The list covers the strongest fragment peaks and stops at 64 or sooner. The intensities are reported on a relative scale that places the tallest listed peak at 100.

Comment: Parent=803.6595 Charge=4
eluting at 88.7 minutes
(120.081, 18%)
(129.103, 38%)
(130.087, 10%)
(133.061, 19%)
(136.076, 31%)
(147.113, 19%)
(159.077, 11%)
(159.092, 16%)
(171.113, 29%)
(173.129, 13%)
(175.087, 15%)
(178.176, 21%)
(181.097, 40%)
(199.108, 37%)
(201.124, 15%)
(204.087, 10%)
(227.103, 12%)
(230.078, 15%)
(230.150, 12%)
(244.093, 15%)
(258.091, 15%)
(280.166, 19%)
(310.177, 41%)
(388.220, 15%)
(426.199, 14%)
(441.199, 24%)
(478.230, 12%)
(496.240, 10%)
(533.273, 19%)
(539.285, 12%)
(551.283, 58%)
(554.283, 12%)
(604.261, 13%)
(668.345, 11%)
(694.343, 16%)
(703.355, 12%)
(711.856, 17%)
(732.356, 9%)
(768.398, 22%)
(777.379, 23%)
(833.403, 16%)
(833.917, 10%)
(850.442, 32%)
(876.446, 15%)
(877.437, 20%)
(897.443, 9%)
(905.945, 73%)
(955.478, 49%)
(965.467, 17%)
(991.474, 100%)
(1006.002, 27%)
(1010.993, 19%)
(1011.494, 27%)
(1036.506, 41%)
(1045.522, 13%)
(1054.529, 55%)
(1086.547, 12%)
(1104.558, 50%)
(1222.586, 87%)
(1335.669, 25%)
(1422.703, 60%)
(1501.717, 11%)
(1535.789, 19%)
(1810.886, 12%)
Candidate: ASTKYPEVDLPTVGSMLSIWADRPSAEYK
Match confidence: 99%
Could also be: nothing close
Modified residues: none; Calculated monoisotopic mass: 3210.5907 Da; Mass error: +5.7 ppm; Backbone bonds with an ion: 22 of 28; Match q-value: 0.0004; Cleavage: one end was not made by the enzyme
Ions assigned: y1-H2O = 129.103, y1-NH3 = 130.087, imm(Y) = 136.076, y1 = 147.113, b2 = 159.077, imm(W) = 159.092, internal PT-CO = 171.113, internal TV-CO = 173.129, internal PT-H2O = 181.097, internal PT = 199.108, internal TV = 201.124, internal PE = 227.103, internal TK = 230.150, y2 = 310.177, b4 = 388.220, internal PEVD = 441.199, b9++ = 496.240, b5-H2O = 533.273, b5 = 551.283, internal PEVDL = 554.283, y11++ = 668.345, y6 = 694.343, y19+++ = 703.355, y12++ = 711.856, y13++ = 768.398, b7 = 777.379, y14++ = 833.917, y7 = 850.442, b8 = 876.446, y15++ = 877.437, y16++ = 905.945, y17++ = 955.478, y8 = 965.467, b9 = 991.474, y18++ = 1006.002, y9 = 1036.506, y19-H2O++ = 1045.522, y19++ = 1054.529, b10-H2O = 1086.547, b10 = 1104.558, y10 = 1222.586, y11 = 1335.669, y12 = 1422.703, y13 = 1535.789, y16 = 1810.886

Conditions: The protein sample was treated with trypsin for digestion. Instrument: Orbitrap Fusion Lumos (fragmentation by HCD).